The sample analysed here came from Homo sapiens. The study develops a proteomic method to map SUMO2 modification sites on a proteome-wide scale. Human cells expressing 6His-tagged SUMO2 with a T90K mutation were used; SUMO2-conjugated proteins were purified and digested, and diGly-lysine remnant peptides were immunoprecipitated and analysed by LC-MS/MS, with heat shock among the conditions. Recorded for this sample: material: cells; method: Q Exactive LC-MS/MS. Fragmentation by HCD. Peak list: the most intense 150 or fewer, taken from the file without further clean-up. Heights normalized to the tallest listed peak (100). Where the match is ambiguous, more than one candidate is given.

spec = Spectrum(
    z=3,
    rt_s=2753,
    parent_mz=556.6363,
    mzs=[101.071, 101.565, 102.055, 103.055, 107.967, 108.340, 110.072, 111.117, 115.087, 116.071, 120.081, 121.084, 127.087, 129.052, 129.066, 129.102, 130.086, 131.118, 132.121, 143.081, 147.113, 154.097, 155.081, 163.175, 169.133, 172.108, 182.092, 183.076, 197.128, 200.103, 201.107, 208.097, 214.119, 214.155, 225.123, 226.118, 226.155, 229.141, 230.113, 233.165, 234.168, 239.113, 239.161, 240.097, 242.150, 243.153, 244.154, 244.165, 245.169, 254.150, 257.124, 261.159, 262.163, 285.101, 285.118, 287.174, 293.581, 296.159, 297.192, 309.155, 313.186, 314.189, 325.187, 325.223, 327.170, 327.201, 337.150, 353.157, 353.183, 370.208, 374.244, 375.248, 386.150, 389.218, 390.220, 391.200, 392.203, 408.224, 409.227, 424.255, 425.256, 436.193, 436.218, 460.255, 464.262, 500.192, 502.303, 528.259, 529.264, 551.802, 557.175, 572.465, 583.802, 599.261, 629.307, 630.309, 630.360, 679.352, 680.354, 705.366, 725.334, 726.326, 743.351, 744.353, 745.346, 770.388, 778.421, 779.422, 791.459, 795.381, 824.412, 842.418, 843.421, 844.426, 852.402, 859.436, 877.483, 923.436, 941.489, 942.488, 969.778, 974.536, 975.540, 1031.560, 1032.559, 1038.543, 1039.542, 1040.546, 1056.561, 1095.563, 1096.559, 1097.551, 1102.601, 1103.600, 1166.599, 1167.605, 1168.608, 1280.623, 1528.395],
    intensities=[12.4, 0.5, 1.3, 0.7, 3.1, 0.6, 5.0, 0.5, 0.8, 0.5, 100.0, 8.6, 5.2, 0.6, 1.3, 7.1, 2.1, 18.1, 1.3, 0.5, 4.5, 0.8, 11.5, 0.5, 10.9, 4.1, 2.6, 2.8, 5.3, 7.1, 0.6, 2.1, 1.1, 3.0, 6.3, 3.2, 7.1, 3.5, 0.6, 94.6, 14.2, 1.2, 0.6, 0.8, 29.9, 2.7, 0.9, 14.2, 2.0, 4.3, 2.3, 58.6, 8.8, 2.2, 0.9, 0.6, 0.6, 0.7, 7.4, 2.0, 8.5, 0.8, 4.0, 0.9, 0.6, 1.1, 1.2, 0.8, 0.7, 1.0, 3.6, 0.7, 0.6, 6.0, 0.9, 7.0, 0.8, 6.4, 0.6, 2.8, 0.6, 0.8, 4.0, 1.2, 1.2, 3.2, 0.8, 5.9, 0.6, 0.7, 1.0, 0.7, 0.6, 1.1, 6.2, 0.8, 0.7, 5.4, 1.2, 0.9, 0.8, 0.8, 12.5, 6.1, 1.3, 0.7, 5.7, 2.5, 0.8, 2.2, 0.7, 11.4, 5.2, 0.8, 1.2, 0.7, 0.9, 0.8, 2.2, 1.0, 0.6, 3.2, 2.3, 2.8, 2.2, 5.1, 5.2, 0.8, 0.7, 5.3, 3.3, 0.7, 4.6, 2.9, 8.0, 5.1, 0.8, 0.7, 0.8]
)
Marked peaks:
y1 +K	147.113
y2 +P	244.165
y3 +M(+15.99)	391.200
y4 +H	528.259
y5 +T	629.307
y6 +N	743.351
y7 +V	842.418
y8 +V	941.489
y9 +P	1038.543
y10 +G	1095.563
y11 +A	1166.599
y11²⁺	583.802
b2 +LF	261.159
b3 +L	374.244
b4 +Q	502.303
b6 +AG	630.360
y1-H2O	129.102
y1-NH3	130.086
y2-H2O	226.155
y3-CH4SO	327.201
y4-CH4SO	464.262
y6-CH4SO	679.352
y6-H2O	725.334
y6-NH3	726.326
y7-CH4SO	778.421
y7-H2O	824.412
y8-CH4SO	877.483
y9-CH4SO	974.536
y10-CH4SO	1031.560
y11-CH4SO	1102.601
y11-CH4SO²⁺	551.802
a2	233.165
int. GP-CO	127.087
int. AG	129.066
int. GP	155.081
int. PV-CO	169.133
int. QA-CO	172.108
int. PV	197.128
int. QA	200.103
int. VN	214.119
int. LQ-CO	214.155
int. AGP	226.118
int. TH	239.113
int. LQ	242.150
int. GPV	254.150
int. QAG	257.124
int. HM(+15.99)	285.101
int. LQA	313.186
int. AGPV	325.187
int. NTH	353.157
int. LQAG	370.208
int. THM(+15.99)	386.150
int. FLQ	389.218
int. FLQA	460.255
int. NTHM(+15.99)	500.192
imm(Q)	101.071
imm(H)	110.072
imm(F)	120.081
imm(F) iso1	121.084
int. QA iso1	201.107
a2 iso1	234.168
int. LQ iso1	243.153
int. LQ iso2	244.154
y2 iso1	245.169
b2 iso1	262.163
int. LQA iso1	314.189
b3 iso1	375.248
int. FLQ iso1	390.220
y3 iso1	392.203
y4 iso1	529.264
y5 iso1	630.309
y6-CH4SO iso1	680.354
y6 iso1	744.353
y7-CH4SO iso1	779.422
y7 iso1	843.421
y7 iso2	844.426
y8 iso1	942.488
y9-CH4SO iso1	975.540
y10-CH4SO iso1	1032.559
y9 iso1	1039.542
y9 iso2	1040.546
y10 iso1	1096.559
y11-CH4SO iso1	1103.600
y11 iso1	1167.605
y11 iso2	1168.608
Peptide candidates:
  LFLQAGPVVNTHM(+15.99)PK (confidence 0.99)
Modifications: oxidation on M13
Molecular formula: C76H122N20O20S
Intensity explained: 86%
Backbone bonds with an ion: 13 of 14
Organism: Homo sapiens